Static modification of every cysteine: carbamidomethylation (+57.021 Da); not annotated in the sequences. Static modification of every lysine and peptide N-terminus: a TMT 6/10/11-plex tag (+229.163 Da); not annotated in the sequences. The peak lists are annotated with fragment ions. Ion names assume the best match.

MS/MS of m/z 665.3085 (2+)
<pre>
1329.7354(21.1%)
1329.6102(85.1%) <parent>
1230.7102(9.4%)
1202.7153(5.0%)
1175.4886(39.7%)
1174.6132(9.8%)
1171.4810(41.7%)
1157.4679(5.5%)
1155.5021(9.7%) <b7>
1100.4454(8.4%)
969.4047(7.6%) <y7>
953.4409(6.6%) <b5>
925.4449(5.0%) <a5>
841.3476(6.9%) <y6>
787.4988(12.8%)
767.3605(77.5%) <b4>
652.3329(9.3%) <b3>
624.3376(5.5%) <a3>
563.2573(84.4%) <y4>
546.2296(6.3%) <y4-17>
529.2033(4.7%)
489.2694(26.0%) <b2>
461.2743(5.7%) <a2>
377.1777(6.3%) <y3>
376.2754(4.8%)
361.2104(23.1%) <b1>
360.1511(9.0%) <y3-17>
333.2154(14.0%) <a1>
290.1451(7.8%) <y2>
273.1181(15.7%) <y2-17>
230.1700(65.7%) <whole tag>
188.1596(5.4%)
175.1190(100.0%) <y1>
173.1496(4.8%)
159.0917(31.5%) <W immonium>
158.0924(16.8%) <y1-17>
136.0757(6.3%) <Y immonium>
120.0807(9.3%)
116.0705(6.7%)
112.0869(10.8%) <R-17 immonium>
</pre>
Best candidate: MQYDWSDR
Probability: 0.99
Other contenders: none close
Calculated mass: 1328.6022 Da
Error: +0.2 ppm
Bonds covered: 7 of 7
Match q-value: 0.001
Organism: Homo sapiens
Order taken from the database: none

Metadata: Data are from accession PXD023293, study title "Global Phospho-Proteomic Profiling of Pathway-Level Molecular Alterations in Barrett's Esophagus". Organism(s): Homo sapiens. The sample: material: esophageal biopsy; multiplexed: Barrett's esophagus, paired adjacent normal and non-Barrett's control biopsies. Digestion was done with trypsin. Data were collected on Q Exactive HF-X. Fragment peaks have been charge-reduced to 1+ wherever their charge could be determined.